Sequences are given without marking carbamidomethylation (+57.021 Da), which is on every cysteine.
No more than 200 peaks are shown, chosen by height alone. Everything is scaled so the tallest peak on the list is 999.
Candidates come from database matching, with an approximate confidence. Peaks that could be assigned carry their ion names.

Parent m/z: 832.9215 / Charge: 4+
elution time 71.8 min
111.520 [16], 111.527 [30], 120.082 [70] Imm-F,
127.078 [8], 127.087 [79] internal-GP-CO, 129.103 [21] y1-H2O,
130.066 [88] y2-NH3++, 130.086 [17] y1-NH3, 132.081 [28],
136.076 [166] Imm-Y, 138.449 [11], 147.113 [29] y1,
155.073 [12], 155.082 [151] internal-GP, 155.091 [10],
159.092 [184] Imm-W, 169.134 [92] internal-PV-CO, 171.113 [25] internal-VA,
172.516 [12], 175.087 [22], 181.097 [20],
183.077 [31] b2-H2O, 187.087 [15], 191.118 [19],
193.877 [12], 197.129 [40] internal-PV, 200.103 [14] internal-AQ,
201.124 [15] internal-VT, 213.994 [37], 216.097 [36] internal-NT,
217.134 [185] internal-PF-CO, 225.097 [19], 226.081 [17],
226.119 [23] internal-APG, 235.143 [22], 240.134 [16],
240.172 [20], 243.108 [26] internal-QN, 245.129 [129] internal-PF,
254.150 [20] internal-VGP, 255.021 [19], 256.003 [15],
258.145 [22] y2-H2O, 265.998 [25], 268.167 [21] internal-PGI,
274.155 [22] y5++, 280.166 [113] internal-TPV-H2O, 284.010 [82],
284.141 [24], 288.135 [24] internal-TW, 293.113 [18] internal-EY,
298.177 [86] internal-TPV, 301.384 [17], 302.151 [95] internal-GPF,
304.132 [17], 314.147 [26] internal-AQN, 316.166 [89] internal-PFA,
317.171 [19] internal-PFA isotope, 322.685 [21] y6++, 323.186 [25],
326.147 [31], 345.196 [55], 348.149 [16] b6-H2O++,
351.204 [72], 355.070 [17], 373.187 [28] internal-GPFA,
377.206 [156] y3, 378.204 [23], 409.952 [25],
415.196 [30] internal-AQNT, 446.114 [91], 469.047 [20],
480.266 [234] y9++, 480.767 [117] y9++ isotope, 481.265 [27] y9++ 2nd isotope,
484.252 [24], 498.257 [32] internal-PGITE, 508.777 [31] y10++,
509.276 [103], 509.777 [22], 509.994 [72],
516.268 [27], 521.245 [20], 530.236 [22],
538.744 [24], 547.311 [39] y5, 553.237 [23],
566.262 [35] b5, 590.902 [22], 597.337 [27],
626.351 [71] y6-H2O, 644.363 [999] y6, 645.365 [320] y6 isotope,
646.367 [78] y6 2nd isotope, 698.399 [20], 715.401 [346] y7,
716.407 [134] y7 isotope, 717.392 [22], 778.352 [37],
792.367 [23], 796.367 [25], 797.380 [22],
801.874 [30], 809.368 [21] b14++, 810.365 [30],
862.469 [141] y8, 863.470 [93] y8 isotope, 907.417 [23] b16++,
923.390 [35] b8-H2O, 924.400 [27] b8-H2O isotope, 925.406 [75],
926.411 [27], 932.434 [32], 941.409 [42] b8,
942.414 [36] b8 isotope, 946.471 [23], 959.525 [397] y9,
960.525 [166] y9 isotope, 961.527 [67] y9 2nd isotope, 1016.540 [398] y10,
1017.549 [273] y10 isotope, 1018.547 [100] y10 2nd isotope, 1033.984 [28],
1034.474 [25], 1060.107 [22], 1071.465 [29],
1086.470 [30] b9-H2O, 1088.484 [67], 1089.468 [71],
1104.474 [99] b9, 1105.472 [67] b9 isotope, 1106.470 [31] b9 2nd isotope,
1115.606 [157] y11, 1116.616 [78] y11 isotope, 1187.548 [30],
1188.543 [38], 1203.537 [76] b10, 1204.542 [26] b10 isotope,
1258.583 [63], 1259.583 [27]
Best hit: EALDHM(+15.99)VEYVAQNTPVTWLVGPFAPGITEK (very strong, 99%)
Modifications: oxidation on M6 | Theoretical neutral mass: 3327.6486 Da | Mass error: +2.5 ppm | Protein: Perilipin-3 (PLIN3, O60664) | Location: 399-428 | Measured neutral mass: 3327.657 Da | Order not fixed by the main ion series: E1-H5, M6-E8, A11-T14, P15-V16, T17-L19, G26-I27, T28-E29

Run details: The sample was prepared from Homo sapiens. Proteolysis: trypsin. Ions fragmented via HCD.